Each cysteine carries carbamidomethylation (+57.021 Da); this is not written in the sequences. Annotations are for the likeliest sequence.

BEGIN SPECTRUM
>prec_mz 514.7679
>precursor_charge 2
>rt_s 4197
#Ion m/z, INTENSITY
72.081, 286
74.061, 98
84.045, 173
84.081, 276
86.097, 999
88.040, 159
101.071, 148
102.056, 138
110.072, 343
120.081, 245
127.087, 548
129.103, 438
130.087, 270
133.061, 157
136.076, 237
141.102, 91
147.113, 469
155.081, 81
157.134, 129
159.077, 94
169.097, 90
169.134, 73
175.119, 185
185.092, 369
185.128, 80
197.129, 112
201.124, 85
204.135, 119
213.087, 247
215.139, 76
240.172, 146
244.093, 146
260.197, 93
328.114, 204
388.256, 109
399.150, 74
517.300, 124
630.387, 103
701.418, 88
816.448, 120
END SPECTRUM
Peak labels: y1 = 147.113 | y2 = 260.197 | y4 = 388.256 | y5 = 517.300 | y6 = 630.387 | y7 = 701.418 | y8 = 816.448 | b2 = 213.087 | b3 = 328.114 | b4 = 399.150 | y1-H2O = 129.103 | y1-NH3 = 130.087 | a1 = 88.040 | a2 = 185.092 | internal AI-CO = 157.134 | internal AI = 185.128 | Imm-E-H2O = 84.045 | Imm-K-NH3 = 84.081 | Imm-L/I = 86.097 | Imm-E = 102.056
Putative peptide: DPDAIEGAIK
Confidence in the match: very strong
Modified residues: none
Calculated monoisotopic mass: 1027.5186 Da
Precursor error: +2.6 ppm
Explained intensity: 58%
Cleavages seen: 7 of 9
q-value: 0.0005
Protein match: Putative UDP-glucuronosyltransferase ugt-48 (ugt-48, Q18081)

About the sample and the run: The study covers Caenorhabditis elegans and Homo sapiens. enzyme=trypsin. Peptides were fragmented with HCD and the spectra were recorded on Q Exactive HF.